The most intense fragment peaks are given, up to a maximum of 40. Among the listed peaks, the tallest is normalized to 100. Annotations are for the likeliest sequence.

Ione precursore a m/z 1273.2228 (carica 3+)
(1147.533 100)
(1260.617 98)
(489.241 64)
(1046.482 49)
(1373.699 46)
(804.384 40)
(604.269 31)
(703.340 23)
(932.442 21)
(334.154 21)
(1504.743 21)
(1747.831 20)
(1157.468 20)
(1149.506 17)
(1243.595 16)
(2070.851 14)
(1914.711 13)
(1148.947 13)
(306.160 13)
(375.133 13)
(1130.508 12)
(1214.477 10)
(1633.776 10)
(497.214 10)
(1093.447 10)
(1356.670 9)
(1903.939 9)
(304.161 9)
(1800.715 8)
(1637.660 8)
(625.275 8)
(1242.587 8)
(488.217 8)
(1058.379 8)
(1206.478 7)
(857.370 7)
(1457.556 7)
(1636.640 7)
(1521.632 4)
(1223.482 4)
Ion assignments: {"304.161": "y(2)", "306.160": "a(2)", "334.154": "b(2)", "375.133": "int. NEM", "488.217": "int. NEMI", "489.241": "y(4)", "497.214": "b(3)", "604.269": "y(5)", "625.275": "b(4)", "703.340": "y(6)", "804.384": "y(7)", "857.370": "b(6)", "932.442": "y(8)", "1046.482": "y(9)", "1130.508": "y(10)-NH3", "1147.533": "y(10)", "1148.947": "b(18)-NH3^2", "1157.468": "b(18)^2", "1214.477": "b(19)-NH3^2", "1242.587": "y(11)-H2O", "1243.595": "y(11)-NH3", "1260.617": "y(11)", "1356.670": "y(12)-NH3", "1373.699": "y(12)", "1504.743": "y(13)", "1521.632": "b(11)", "1633.776": "y(14)", "1636.640": "b(12)", "1747.831": "y(15)", "1903.939": "y(17)", "1914.711": "b(14)", "2070.851": "b(16)"}
Possible peptides:
1) WFYQMTPHDEWDYDGVNEMILTNQTVDGQER 99%
Modified residues: none
Molecular formula: C168H237N43O56S2
Explained intensity: 92%
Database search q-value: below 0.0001
Protein match: Putative dehydrogenase XoxF (xoxF, P29968)
Organism: Paracoccus denitrificans
Measured neutral mass: 3816.647 Da

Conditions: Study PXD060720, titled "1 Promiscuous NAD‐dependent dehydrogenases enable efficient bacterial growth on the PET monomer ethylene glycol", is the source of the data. Taxonomy: Paracoccus denitrificans SD1. Conditions of this sample: material: cells. The digesting enzyme was trypsin. Data were collected with HCD fragmentation on Orbitrap Exploris 480.